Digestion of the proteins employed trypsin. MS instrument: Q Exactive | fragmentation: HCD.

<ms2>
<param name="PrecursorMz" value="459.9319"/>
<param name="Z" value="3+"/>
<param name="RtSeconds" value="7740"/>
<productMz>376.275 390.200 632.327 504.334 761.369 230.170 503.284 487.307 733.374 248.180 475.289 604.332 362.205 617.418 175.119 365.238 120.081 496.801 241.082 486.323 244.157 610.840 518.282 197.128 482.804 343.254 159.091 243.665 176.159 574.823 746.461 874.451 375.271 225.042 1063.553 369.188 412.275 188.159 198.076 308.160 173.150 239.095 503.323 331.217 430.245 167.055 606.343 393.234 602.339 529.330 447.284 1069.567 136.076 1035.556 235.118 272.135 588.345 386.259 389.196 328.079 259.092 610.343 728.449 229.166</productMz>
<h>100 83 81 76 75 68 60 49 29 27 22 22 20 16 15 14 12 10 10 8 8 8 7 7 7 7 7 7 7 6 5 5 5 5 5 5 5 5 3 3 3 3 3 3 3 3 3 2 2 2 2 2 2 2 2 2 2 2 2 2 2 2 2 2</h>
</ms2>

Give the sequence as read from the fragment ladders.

The precursor at m/z 459.9319, charge 3+, has a neutral mass of 1376.774 Da.

y series, read from the C-terminus, starting from water plus a proton (19.018):
y1 376.275: +357.257 = K(+229.16)
y2 504.334: +128.059 = Q
y3 617.418: +113.084 = L/I
y4 746.461: +129.043 = E
From the last y ion to the whole peptide (MH+): 631.32 = residues not identified by this step

The b-ion series, read from the N-terminus, with a start of 1.007 (one proton):
b1 390.200: +389.193 = C(+57.02) with the terminal +229.16
b2 503.284: +113.084 = L/I
b3 632.327: +129.043 = E
b4 761.369: +129.042 = E
b5 874.451: +113.082 = L/I
From the last b ion to the whole peptide (MH+, less water): 485.32 = a gap that fits K(+229.16) + Q (order open)

Answer: the peptide is (+229.16)-C(+57.02)LEELQK(+229.16), with calculated mass 1376.774 Da. The mass differences alone cannot distinguish L from I.

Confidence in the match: confident, 98%
Explained peaks:
- y_1, 376.275
- y_2, 504.334
- y_3, 617.418
- y_4, 746.461
- b_1, 390.200
- b_2, 503.284
- b_3, 632.327
- b_4, 761.369
- b_5, 874.451
- y_2-H2O, 486.323
- y_2-NH3, 487.307
- y_2-NH3^2, 244.157
- y_4-H2O, 728.449
- a_1, 362.205
- a_2, 475.289
- a_3, 604.332
- a_4, 733.374
- EE-H2O internal, 241.082
- EE internal, 259.092
- intact tag, 230.170